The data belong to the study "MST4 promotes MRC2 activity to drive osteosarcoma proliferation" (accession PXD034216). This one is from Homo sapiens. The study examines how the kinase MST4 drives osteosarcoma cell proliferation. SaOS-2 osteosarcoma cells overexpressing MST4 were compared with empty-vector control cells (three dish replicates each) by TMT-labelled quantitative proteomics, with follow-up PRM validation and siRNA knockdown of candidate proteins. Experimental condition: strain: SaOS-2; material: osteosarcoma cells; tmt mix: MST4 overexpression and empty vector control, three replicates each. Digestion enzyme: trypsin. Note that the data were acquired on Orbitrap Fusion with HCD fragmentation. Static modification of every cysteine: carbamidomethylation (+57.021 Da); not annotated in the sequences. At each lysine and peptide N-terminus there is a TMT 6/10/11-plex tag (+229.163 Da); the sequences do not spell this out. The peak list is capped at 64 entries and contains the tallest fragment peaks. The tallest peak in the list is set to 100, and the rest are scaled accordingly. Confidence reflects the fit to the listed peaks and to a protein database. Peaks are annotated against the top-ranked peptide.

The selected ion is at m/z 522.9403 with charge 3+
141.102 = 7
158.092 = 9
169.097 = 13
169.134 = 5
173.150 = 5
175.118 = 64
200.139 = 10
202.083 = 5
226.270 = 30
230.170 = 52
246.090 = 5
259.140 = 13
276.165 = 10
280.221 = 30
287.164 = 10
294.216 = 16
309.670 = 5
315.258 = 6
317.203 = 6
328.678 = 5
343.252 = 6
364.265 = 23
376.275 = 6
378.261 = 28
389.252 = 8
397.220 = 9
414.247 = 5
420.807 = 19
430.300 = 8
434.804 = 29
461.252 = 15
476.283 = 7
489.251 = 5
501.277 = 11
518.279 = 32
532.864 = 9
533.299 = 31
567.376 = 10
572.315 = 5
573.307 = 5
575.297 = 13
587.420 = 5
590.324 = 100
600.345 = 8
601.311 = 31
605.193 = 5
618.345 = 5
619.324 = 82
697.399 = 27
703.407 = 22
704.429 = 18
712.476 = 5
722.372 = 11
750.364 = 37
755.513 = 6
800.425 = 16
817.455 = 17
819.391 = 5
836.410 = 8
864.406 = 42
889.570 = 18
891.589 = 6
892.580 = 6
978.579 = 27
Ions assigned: 158.092: y1-NH3 | 175.118: y1 | 202.083: int GSG | 230.170: intact tag | 246.090: int MN | 259.140: y2-NH3 | 276.165: y2 | 317.203: b1 | 389.252: y3 | 461.252: b3 | 476.283: y4 | 518.279: b4 | 533.299: y5 | 572.315: y6-H2O | 573.307: y6-NH3 | 590.324: y6 | 601.311: b5-H2O | 619.324: b5 | 703.407: y7 | 722.372: a6 | 750.364: b6 | 800.425: y8-NH3 | 817.455: y8 | 836.410: a7 | 864.406: b7
Match: SGSGTMNLGGSLTR, probability 0.99
Mods: only the fixed ones
Chemical formula: C60[13C]4H112N19[15N]O23S
Matched intensity: 58%
Bond coverage: 12 of 13
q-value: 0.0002
Observed mass: 1565.799 Da